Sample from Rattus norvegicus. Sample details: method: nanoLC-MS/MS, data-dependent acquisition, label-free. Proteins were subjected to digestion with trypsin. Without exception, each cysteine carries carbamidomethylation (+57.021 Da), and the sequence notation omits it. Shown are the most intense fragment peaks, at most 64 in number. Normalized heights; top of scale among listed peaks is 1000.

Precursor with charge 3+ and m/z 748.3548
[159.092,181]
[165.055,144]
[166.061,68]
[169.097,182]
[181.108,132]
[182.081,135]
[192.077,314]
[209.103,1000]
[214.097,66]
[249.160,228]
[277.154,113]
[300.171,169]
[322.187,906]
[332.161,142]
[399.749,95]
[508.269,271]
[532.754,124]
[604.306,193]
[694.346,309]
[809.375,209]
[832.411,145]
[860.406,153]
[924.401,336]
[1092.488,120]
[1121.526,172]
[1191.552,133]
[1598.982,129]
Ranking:
1. AHLWWPYLM(ox)HEHPAYLY	90%
Modifications: oxidation on M9; Error: -1.5 ppm; Matched intensity: 61%; Bonds covered: 6 of 16; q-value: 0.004; Source protein: Beta-glucuronidase (Gusb, P06760); Peptide ends: one end was not made by the enzyme; Order not fixed by the main ion series: A1-H2, P6-H12, P13-L16
Peak labels:
imm. W 159.092
PA internal 169.097
a2 181.108
y1 182.081
b2 209.103
y2-H2O 277.154
LW internal 300.171
b3 322.187
PAY internal 332.161
b4 508.269
b5 694.346
b12^2 809.375